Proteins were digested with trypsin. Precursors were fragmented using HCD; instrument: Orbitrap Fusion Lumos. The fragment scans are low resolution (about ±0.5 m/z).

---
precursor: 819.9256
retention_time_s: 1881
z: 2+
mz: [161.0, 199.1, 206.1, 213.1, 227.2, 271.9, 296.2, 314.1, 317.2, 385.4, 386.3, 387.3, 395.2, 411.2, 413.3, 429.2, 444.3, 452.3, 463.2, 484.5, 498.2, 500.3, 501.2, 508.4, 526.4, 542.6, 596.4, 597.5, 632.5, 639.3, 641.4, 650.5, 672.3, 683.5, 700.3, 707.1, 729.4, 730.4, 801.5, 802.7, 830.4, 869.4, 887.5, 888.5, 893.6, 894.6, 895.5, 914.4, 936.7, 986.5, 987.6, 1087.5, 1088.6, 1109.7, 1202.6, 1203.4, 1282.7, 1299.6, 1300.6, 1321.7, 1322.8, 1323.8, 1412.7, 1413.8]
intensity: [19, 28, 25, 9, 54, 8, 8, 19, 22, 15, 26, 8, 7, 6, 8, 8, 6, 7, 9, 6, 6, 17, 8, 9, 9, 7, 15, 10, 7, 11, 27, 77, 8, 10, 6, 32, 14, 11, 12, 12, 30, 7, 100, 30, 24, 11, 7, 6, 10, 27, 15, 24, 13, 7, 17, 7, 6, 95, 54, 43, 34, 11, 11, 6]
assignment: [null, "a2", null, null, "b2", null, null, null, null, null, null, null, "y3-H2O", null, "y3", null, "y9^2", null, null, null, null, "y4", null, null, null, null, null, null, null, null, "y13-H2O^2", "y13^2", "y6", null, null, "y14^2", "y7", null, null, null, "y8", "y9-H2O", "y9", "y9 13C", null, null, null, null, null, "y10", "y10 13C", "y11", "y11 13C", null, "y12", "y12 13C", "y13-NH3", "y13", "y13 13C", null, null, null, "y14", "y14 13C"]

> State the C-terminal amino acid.
R (arginine).

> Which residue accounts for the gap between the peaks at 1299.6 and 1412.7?
Gap of 113.1 observed, consistent with residue mass 113.1 for leucine or isoleucine (L/I).

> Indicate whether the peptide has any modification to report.
Nope.

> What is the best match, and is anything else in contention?
* LLLPDTVGTGGDSHTR (confidence 0.99)

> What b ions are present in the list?
b2.

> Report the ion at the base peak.
m/z 887.5 is assigned as y9, that is, the last 9 residues (GTGGDSHTR), charge 1+.